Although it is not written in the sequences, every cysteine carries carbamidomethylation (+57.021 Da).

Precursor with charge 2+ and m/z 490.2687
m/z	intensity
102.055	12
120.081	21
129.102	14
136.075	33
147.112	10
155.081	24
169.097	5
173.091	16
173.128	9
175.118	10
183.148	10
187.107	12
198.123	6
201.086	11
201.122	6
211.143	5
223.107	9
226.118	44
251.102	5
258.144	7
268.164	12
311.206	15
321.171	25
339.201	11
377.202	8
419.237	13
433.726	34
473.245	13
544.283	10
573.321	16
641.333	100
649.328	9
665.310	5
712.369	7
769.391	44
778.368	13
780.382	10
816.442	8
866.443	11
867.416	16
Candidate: LPGAPAGPSGR
Confidence in the match: almost certain, 99%
Modifications: none; Elemental formula: C42H70N14O13; Monoisotopic mass: 978.5247 Da; Error: -1.9 ppm; Explained intensity: 59%; Bond coverage: 7 of 10; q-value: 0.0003; Observed mass: 978.523 Da; Order taken from the database: G7-G10
Annotated peaks: int. PG (155.081); int. AP (169.097); y(1) (175.118); a(2) (183.148); b(2) (211.143); int. PGA (226.118); b(3) (268.164); a(4) (311.206); y(7)^2+ (321.171); b(4) (339.201); y(10)^2+ (433.726); y(5) (473.245); y(6) (544.283); y(7) (641.333); y(8) (712.369); y(9) (769.391); y(10) (866.443)

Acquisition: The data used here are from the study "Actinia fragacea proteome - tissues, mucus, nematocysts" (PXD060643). The sample material stems from Actinia fragacea. Sample details: extract: SDT buffer protein extract, trypsin digest. The proteins had been digested by trypsin. MS instrument: Q Exactive HF | fragmentation: HCD.